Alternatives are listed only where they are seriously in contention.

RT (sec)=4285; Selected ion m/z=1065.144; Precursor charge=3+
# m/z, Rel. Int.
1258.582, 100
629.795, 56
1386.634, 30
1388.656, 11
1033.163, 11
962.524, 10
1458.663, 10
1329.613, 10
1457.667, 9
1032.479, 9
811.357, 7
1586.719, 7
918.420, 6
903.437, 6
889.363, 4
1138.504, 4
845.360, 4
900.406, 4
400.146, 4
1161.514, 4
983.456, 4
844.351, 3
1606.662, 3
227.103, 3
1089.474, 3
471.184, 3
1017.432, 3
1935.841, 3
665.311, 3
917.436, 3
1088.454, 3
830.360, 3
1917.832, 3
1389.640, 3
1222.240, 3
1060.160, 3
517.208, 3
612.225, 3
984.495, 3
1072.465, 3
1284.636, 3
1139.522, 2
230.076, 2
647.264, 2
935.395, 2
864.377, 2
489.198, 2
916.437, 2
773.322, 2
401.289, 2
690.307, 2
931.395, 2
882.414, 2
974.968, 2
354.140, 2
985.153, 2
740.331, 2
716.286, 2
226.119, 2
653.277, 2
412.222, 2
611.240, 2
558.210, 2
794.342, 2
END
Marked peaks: 401.289 is y3 +LLR, 903.437 is y7, 1032.479 is y8 +E, 1161.514 is y9 +E, 1258.582 is y10 +P, 629.795 is y10(2+), 1329.613 is y11 +A, 665.311 is y11(2+), 1386.634 is y12 +G, 1457.667 is y13 +A, 1586.719 is y14 +E, 230.076 is b2 +DN, 489.198 is b5 +STA, 647.264 is b7 +SA, 918.420 is b10 +SLA, 1606.662 is b18, 400.146 is b4-H2O, 471.184 is b5-H2O, 558.210 is b6-H2O, 716.286 is b8-H2O, 830.360 is b9-NH3, 900.406 is b10-H2O, 1917.832 is b22-NH3, 226.119 is int(GAP), 227.103 is int(PE), 1458.663 is y13 iso1
Interpretation: DNSTASASLASNGTSGGQEAGAPEEEEDELLR picked at isotope +1 - 0.80; or DNSTASASLASN(+0.98)GTSGGQEAGAPEEEEDELLR - 0.05
From protein: Remodeling and spacing factor 1 (RSF1, Q96T23) | Species: Homo sapiens

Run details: The sample originates from Homo sapiens. The enzyme used for digestion was trypsin. These are HCD spectra.